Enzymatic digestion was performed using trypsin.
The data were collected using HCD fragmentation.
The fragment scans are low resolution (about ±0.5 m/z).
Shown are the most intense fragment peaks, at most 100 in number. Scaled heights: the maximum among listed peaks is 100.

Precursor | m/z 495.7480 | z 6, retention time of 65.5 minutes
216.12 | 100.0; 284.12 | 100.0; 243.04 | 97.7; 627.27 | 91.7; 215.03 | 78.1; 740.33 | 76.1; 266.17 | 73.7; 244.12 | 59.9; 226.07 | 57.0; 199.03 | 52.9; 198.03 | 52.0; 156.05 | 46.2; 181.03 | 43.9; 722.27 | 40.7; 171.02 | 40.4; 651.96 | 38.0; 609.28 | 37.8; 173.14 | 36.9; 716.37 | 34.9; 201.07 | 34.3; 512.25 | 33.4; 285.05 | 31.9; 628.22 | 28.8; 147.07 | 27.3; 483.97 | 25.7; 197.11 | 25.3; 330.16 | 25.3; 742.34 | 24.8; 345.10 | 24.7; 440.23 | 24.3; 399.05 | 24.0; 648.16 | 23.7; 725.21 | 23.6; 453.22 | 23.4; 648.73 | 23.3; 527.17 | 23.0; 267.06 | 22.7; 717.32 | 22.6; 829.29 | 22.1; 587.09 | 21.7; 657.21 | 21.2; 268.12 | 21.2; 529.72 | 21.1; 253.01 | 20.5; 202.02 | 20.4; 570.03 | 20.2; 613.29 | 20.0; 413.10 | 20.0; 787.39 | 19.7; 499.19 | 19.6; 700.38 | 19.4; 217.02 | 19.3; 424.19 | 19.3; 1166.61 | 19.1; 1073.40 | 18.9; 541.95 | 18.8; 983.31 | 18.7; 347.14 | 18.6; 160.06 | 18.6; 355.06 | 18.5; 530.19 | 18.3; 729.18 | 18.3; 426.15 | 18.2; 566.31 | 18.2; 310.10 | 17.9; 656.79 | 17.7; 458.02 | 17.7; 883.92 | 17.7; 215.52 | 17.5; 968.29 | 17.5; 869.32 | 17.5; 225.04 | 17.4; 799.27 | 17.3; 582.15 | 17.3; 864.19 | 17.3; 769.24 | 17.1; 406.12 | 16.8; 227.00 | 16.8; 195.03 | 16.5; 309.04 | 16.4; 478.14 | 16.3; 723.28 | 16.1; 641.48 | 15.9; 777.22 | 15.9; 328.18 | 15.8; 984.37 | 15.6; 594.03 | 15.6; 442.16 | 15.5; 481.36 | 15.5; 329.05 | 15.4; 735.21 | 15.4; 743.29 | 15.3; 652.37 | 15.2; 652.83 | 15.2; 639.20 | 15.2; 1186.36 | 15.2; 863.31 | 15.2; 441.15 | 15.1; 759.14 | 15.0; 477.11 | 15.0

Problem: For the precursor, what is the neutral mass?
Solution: Taking the proton mass 1.00728 off the m/z and then multiplying by 6 gives 2968.444 Da.

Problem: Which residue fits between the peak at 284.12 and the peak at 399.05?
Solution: The two peaks differ by 114.93; this matches aspartate (D), residue mass 115.03.

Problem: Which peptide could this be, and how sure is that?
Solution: IESQENSKLSQEFHSLEDKLDLDHK (confidence 0.99)

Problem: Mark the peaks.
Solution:
- y2, 284.12
- b2, 243.04
- y5, 627.27
- a2, 215.03
- y6, 740.33
- y2-18, 266.17
- y4, 512.25
- y5 13C, 628.22
- y1, 147.07
- b3, 330.16
- y3, 399.05
- b14^2, 829.29
- b2-18, 225.04
- y14^2, 863.31

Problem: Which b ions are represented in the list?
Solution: b2, b3 and b14.